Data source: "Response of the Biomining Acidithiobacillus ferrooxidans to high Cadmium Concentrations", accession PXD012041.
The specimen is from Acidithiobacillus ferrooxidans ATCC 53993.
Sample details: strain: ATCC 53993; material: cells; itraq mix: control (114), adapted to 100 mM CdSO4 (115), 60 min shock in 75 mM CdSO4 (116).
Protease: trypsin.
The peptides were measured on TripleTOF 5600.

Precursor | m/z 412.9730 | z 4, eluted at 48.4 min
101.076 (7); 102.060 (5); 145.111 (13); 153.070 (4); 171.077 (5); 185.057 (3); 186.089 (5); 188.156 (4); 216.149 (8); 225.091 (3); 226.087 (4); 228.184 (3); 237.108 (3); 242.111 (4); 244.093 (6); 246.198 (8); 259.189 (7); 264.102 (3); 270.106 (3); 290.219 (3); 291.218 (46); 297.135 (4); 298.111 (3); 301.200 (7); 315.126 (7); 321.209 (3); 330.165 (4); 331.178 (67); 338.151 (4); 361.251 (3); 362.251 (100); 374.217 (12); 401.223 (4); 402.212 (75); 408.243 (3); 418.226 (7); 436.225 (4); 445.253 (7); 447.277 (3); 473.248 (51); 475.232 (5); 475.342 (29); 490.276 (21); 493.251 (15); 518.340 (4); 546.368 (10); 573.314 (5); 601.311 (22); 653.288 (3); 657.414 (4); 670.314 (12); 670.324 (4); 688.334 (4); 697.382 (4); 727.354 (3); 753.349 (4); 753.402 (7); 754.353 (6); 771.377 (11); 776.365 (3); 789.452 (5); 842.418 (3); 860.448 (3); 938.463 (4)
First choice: (+144.10)-ADAAQSTANEALAK(+144.10) (99%)
Modified residues: an iTRAQ 4-plex tag on the N-terminus and an iTRAQ 4-plex tag on K14; Monoisotopic mass: 1647.8671 Da; Observed mass: 1647.863 Da; Stretches of unproven order: T7-A8, N9-E10
Labelled peaks: 362.251 y2; 402.212 b3; 331.178 b2; 473.248 b4; 291.218 y1; 475.342 y3; 601.311 b5; 145.111 cleaved tag; 374.217 a3; 771.377 b7-H2O; 546.368 y4; 216.149 b1; 445.253 a4; 244.093 int(NE); 573.314 a5; 186.089 int(AN); 789.452 y6; 688.334 b6; 670.324 b6-H2O; 657.414 y5-H2O; 842.418 b8-H2O